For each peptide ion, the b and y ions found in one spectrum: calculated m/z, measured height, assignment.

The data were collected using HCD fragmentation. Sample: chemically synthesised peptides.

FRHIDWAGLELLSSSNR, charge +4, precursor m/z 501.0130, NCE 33
175.119	11	y(1)
289.162	3	y(2)
304.177	2	b(2)
335.177	4	b(5) 2+
376.194	14	y(3)
428.217	4	b(6) 2+
441.236	2	b(3)
463.226	30	y(4)
463.735	7	b(7) 2+
492.246	54	b(8) 2+
548.788	22	b(9) 2+
550.258	100	y(5)
554.320	4	b(4)
613.309	43	b(10) 2+
663.342	23	y(6)
666.849	2	y(12) 2+
669.347	16	b(5)
669.851	3	b(11) 2+
776.426	4	y(7)
855.426	5	b(6)
905.469	2	y(8)
926.463	6	b(7)
927.484	4	y(16) 2+
983.485	26	b(8)
1096.569	8	b(9)
1225.611	14	b(10)

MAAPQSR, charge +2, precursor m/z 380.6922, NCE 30
175.119	50	y(1)
203.085	70	b(2)
244.135	53	y(4) 2+
274.122	11	b(3)
279.653	11	y(5) 2+
390.210	11	y(3)
487.262	100	y(4)
558.299	81	y(5)
629.337	97	y(6)

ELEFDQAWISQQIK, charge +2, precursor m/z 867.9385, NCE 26
147.113	13	y(1)
243.134	22	b(2)
260.197	10	y(2)
372.177	26	b(3)
388.255	14	y(3)
516.314	13	y(4)
519.245	5	b(4)
603.346	100	y(5)
634.272	8	b(5)
682.354	4	y(11) 2+
716.430	69	y(6)
746.875	4	y(12) 2+
762.330	9	b(6)
833.368	18	b(7)
902.509	99	y(7)
973.547	59	y(8)
1019.447	14	b(8)
1101.605	26	y(9)
1132.531	8	b(9)
1216.632	41	y(10)
1219.563	1	b(10)
1363.700	26	y(11)
1475.680	1	b(12)
1492.743	7	y(12)

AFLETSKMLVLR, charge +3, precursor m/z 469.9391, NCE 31
175.119	12	y(1)
194.139	1	y(3) 2+
219.113	35	b(2)
250.681	1	y(4) 2+
288.203	9	y(2)
316.202	1	y(5) 2+
332.197	3	b(3)
380.249	8	y(6) 2+
387.271	19	y(3)
389.211	1	b(7) 2+
423.765	9	y(7) 2+
461.239	1	b(4)
474.289	47	y(8) 2+
500.355	26	y(4)
538.810	46	y(9) 2+
595.352	100	y(10) 2+
631.396	37	y(5)
649.319	1	b(6)
668.886	18	y(11) 2+
759.491	10	y(6)
777.414	1	b(7)
846.523	14	y(7)
908.455	1	b(8)
947.571	19	y(8)
1021.539	1	b(9)
1076.613	5	y(9)

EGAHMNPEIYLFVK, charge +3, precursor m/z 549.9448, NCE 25
147.113	7	y(1)
187.071	1	b(2)
197.128	1	y(3) 2+
246.181	7	y(2)
253.670	1	y(4) 2+
320.629	4	b(6) 2+
335.202	10	y(5) 2+
369.155	7	b(7) 2+
391.744	7	y(6) 2+
393.250	18	y(3)
395.167	2	b(4)
433.677	20	b(8) 2+
490.219	6	b(9) 2+
504.792	44	y(8) 2+
506.334	29	y(4)
526.208	4	b(5)
571.750	3	b(10) 2+
628.292	1	b(11) 2+
640.251	37	b(6)
669.397	100	y(5)
731.382	2	y(12) 2+
737.304	2	b(7)
759.892	2	y(13) 2+
782.481	100	y(6)
866.346	27	b(8)
911.524	7	y(7)
979.430	6	b(9)
1008.576	4	y(8)
1142.494	1	b(10)

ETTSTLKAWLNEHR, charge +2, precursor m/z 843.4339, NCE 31
175.119	24	y(1)
231.098	5	b(2)
312.178	34	y(2)
332.145	3	b(3)
419.177	4	b(4)
441.220	6	y(3)
520.225	5	b(5)
527.283	7	y(8) 2+
555.263	16	y(4)
583.825	7	y(9) 2+
633.309	3	b(6)
634.349	5	y(10) 2+
668.347	20	y(5)
677.865	9	y(11) 2+
728.389	20	y(12) 2+
761.404	4	b(7)
778.913	19	y(13) 2+
832.441	17	b(8)
854.427	53	y(6)
925.464	100	y(7)
1018.520	6	b(9)
1053.559	61	y(8)
1131.604	4	b(10)
1166.643	29	y(9)
1267.691	15	y(10)
1354.723	8	y(11)
1374.690	6	b(12)
1455.770	6	y(12)
1511.749	6	b(13)

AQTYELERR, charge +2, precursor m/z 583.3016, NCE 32
175.119	99	y(1)
200.103	100	b(2)
287.177	17	y(4) 2+
301.151	35	b(3)
331.220	91	y(2)
351.698	5	y(5) 2+
433.230	19	y(6) 2+
460.263	8	y(3)
464.214	4	b(4)
483.754	46	y(7) 2+
547.783	29	y(8) 2+
573.347	26	y(4)
593.257	10	b(5)
702.389	15	y(5)
706.341	6	b(6)
835.383	7	b(7)
865.453	17	y(6)
966.500	38	y(7)
991.484	31	b(8)

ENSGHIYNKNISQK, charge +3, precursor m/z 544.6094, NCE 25
147.113	15	y(1)
244.093	16	b(2)
275.171	3	y(2)
295.169	4	y(5) 2+
319.648	1	b(6) 2+
331.125	1	b(3)
359.216	8	y(6) 2+
362.203	22	y(3)
416.238	11	y(7) 2+
475.287	17	y(4)
497.769	26	y(8) 2+
522.249	6	b(9) 2+
525.205	4	b(5)
554.311	22	y(9) 2+
579.270	4	b(10) 2+
589.330	46	y(5)
622.841	15	y(10) 2+
635.812	2	b(11) 2+
638.289	4	b(6)
651.352	34	y(11) 2+
679.328	4	b(12) 2+
694.868	100	y(12) 2+
743.358	11	b(13) 2+
751.889	23	y(13) 2+
801.353	1	b(7)
831.468	6	y(7)
915.396	3	b(8)
994.532	2	y(8)
1043.490	1	b(9)

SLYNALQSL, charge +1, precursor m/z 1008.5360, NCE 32
132.102	9	y(1)
201.123	23	b(2)
219.134	3	y(2)
347.193	10	y(3)
364.187	20	b(3)
478.230	21	b(4)
549.267	100	b(5)
662.351	17	b(6)
790.409	5	b(7)
877.441	2	b(8)

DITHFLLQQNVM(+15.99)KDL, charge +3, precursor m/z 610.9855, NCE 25
132.102	17	y(1)
229.118	8	b(2)
247.129	8	y(2)
311.167	5	y(5) 2+
364.192	8	b(6) 2+
368.189	2	y(6) 2+
375.224	20	y(3)
420.734	25	b(7) 2+
432.218	12	y(7) 2+
467.225	8	b(4)
484.764	29	b(8) 2+
496.247	10	y(8) 2+
522.259	41	y(4)
548.793	12	b(9) 2+
552.790	7	y(9) 2+
605.814	14	b(10) 2+
614.293	22	b(5)
621.328	30	y(5)
655.349	15	b(11) 2+
727.377	100	b(6)
728.866	2	b(12) 2+
735.371	47	y(6)
801.919	8	y(13) 2+
840.461	82	b(7)
850.427	81	b(14) 2+
858.461	1	y(14) 2+
863.429	29	y(7)
968.520	34	b(8)
991.488	8	y(8)
1096.579	8	b(9)
1210.621	4	b(10)